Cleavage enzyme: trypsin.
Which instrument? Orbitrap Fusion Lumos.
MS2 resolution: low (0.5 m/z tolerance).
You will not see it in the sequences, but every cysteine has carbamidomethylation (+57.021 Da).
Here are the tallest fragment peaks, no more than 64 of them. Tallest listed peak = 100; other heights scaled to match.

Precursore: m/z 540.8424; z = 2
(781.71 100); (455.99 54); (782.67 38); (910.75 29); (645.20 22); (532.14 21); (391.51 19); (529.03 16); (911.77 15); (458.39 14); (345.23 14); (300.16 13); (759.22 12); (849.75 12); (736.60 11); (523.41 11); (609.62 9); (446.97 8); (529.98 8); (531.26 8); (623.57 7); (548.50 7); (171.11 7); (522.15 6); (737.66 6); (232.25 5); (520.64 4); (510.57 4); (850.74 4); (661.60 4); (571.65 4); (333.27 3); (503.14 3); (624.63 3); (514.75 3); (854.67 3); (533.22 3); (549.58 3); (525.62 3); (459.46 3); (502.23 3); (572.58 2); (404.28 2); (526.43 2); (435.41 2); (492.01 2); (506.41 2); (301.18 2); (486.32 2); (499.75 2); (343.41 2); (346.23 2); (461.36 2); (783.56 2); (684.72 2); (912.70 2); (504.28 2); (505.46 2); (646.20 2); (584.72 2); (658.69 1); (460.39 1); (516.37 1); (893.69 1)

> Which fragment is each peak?
781.71 (y7+); 455.99 (y8++); 782.67 (y7+ isotope); 910.75 (y8+); 532.14 (precursor-H2O++); 391.51 (y7++); 911.77 (y8+ isotope); 458.39 (y4+); 345.23 (y3+); 300.16 (b3+); 849.75 (b8+); 736.60 (b7+); 446.97 (y8-H2O++); 623.57 (b6+); 171.11 (b2+); 737.66 (b7+ isotope); 232.25 (y2+); 510.57 (b5+); 850.74 (b8+ isotope); 571.65 (y5+); 624.63 (b6+ isotope); 459.46 (y4+ isotope)

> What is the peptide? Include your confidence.
AVEPILLLGR
Confidence in the match: secure

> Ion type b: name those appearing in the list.
b2, b3, b5, b6, b7 and b8.

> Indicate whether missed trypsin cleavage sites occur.
No missed cleavages.

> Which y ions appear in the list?
y2, y3, y4, y5, y7 and y8.